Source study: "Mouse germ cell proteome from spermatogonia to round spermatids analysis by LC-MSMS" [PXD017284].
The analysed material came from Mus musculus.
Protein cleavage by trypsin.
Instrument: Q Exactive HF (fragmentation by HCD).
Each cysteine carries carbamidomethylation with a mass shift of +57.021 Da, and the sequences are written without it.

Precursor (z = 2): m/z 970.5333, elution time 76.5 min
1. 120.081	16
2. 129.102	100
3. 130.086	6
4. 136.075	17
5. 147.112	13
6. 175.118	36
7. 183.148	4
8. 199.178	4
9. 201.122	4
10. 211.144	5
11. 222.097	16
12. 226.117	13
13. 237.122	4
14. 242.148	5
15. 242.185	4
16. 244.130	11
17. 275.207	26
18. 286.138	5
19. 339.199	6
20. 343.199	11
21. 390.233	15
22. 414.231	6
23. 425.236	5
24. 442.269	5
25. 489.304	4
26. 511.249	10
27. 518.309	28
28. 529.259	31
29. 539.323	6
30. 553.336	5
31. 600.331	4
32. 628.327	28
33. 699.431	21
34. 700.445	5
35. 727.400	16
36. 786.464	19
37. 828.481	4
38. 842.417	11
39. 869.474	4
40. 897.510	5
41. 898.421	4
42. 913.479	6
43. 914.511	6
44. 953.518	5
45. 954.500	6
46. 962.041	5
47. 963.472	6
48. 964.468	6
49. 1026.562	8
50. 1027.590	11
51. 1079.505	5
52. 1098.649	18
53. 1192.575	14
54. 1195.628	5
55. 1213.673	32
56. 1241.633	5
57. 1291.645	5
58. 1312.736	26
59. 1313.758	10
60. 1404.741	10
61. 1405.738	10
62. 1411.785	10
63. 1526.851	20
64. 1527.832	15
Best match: DGLKDVVDALQSPLVDKK
Certainty: 0.99
Mods: none
Formula: C85H146N22O29
Calculated mass: 1939.0626 Da
Matched intensity: 63%
Bonds covered: 14 of 17
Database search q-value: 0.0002
Protein match: Acyl-coenzyme A thioesterase 1 (Acot1, O55137)
Protein's organism: Mus musculus
Order not shown by the fragments: D1-L3, P13-L14
Ion assignments:
147.112 → y1
275.207 → y2
390.233 → y3
489.304 → y4
699.431 → y6
786.464 → y7
1098.649 → y10
1213.673 → y11
1312.736 → y12
1526.851 → y14
286.138 → b3
414.231 → b4
529.259 → b5
628.327 → b6
727.400 → b7
842.417 → b8
913.479 → b9
1026.562 → b10
1241.633 → b12
129.102 → y1-H2O
130.086 → y1-NH3
897.510 → y8-NH3
511.249 → b5-H2O
600.331 → a6
962.041 → parent-NH3²⁺
183.148 → PL-CO internal
211.144 → PL internal
242.148 → LQ internal
242.185 → LK internal
244.130 → KD internal
343.199 → KDV internal
425.236 → PLVD internal
553.336 → PLVDK internal